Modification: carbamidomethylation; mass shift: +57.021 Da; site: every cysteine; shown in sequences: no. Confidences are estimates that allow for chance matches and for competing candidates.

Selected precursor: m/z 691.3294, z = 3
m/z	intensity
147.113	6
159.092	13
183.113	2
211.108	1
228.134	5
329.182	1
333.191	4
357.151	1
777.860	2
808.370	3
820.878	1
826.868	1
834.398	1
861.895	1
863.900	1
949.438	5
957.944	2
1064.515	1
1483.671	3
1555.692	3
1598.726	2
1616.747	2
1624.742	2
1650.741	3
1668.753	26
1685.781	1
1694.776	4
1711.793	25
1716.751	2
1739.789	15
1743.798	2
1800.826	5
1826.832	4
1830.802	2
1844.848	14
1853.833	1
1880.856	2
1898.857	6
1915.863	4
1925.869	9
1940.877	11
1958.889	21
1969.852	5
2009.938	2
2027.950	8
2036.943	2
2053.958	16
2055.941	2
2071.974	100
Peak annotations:
2071.974 p
1668.753 b15
1711.793 a16
1958.889 y17
1739.789 b16
1844.848 y16
159.092 Imm-W
1940.877 y17-18
1925.869 b17
147.113 y1
228.134 b2
333.191 y2
1826.832 y16-18
1483.671 b13
1650.741 b15-18
808.370 y14^2
1743.798 y15
1598.726 y14-17
211.108 b2-17
329.182 b3
Assignment: INTQWLLTSGTTEANAWK + a calcium ion in place of two protons (+37.947 Da) (site open)
Match probability: 40%
Observed mass: 2070.966 Da

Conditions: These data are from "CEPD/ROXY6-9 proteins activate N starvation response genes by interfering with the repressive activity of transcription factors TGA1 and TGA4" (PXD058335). The analysed material came from Arabidopsis thaliana. The proteins had been digested by trypsin. Analysis was carried out on Q Exactive HF. Fragments with a clear isotope pattern were recalculated as singly charged ions.